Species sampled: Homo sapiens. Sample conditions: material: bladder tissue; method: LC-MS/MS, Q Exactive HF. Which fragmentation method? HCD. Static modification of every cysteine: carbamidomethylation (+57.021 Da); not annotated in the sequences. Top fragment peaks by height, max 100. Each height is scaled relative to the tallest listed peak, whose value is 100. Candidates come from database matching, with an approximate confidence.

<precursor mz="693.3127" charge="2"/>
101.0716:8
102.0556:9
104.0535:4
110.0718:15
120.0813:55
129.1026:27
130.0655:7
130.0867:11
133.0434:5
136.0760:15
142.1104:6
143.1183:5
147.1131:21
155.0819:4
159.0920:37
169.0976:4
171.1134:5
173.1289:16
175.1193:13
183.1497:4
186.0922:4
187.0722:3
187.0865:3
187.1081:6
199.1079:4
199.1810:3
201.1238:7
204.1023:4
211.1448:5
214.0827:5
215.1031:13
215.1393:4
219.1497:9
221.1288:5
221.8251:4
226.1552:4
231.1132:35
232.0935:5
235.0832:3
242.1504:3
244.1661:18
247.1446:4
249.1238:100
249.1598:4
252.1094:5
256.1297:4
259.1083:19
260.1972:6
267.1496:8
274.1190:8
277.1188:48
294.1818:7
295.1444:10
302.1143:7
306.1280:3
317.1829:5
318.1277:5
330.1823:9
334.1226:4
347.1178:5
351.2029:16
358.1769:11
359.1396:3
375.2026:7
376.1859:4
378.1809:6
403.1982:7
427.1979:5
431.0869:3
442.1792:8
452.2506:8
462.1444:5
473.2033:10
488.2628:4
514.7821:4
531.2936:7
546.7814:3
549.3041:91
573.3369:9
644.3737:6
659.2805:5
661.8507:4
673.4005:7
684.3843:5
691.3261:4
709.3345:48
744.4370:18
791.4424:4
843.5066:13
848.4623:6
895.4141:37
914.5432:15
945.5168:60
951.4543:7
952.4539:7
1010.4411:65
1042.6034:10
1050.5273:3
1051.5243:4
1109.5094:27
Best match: Q(deam)FVDWCPTGFK, 99%
Mods: deamidation on Q1
Chemical formula: C65H88N14O18S
Calculated monoisotopic mass: 1384.6122 Da
Explained intensity: 61%
Cleavages seen: 9 of 10
Neutral mass: 1384.611 Da
Marked peaks: {"a2": 249.1238, "y5": 549.3041, "y8": 1010.4411, "F immonium": 120.0813, "b2": 277.1188, "y6": 709.3345, "y7": 895.4141, "W immonium": 159.0920, "y1-H2O": 129.1026, "y9": 1109.5094, "y1": 147.1131, "b2-H2O": 259.1083, "y3": 351.2029, "VD internal": 215.1031, "y1-NH3": 130.0867, "b3-H2O": 358.1769, "b4-H2O": 473.2033, "FV-CO internal": 219.1497, "a1": 102.0556, "y4": 452.2506, "DW-CO internal": 274.1190, "y2": 294.1818, "PTGF internal": 403.1982, "y5-H2O": 531.2936, "DW internal": 302.1143, "VD-CO internal": 187.1081, "DWC internal": 462.1444, "WC internal": 347.1178, "C(cam) immonium": 133.0434, "PT-CO internal": 171.1134, "b5-H2O": 659.2805, "PT internal": 199.1079, "FV internal": 247.1446, "b3": 376.1859, "PTG internal": 256.1297, "y6-H2O": 691.3261, "CPT internal": 359.1396}
Likely interfering peptide: SSGLQAVASIAGGIR/2 at m/z 693.89, with y1 175.1193, b3 232.0935, y7 673.4005, y8 744.4370, y9 843.5066, y10 914.5432, y11 1042.6034